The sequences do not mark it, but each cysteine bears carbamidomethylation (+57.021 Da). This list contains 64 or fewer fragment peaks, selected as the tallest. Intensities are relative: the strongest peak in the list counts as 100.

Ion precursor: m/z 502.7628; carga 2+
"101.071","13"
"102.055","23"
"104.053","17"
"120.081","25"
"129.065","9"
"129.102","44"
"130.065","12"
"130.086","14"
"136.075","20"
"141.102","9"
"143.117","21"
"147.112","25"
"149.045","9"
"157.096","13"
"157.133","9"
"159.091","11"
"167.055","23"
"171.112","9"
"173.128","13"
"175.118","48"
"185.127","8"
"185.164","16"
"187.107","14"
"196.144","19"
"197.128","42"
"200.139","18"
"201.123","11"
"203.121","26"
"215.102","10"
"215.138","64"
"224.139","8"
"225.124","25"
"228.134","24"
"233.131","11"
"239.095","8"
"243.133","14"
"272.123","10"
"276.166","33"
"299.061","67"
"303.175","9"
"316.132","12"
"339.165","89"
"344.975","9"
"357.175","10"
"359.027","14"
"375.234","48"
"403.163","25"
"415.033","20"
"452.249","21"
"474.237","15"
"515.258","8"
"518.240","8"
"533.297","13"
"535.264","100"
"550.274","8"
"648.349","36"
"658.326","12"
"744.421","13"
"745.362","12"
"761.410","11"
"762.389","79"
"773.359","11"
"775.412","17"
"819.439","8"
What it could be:
#1 ELNLCVTR: confident
Mods: only the fixed ones; Theoretical neutral mass: 1003.5121 Da; Explained intensity: 49%; Backbone bonds with an ion: 6 of 7; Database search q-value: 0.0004
Fragment matches: y1 at 175.12 | y2 at 276.17 | y3 at 375.23 | y4 at 535.26 | y5 at 648.35 | y6 at 762.39 | b2 at 243.13 | b3 at 357.18 | y4-NH3 at 518.24 | y6-NH3 at 745.36 | b2-H2O at 225.12 | b3-H2O at 339.17 | b4-H2O at 452.25 | a1 at 102.06 | a2 at 215.14 | int. VT-CO at 173.13 | int. LN-CO at 200.14 | int. VT at 201.12 | int. LN at 228.13 | int. LCVT at 474.24

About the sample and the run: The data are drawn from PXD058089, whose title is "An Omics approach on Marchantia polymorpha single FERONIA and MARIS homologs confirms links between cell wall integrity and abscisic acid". The sample was obtained from Marchantia polymorpha. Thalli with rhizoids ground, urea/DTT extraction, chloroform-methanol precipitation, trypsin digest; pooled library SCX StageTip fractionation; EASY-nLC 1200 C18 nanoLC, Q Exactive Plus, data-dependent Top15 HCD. Sample conditions: run type: fraction series; material: thallus with rhizoids; pooled conditions: Tak-1, Tak-2, Mpfer-1, Mpmri-1; extract: strong cation exchange fractionation; fraction: SCX fraction 5. Digestion of the proteins employed trypsin. Instrument used: Q Exactive Plus. Fragmentation used: HCD.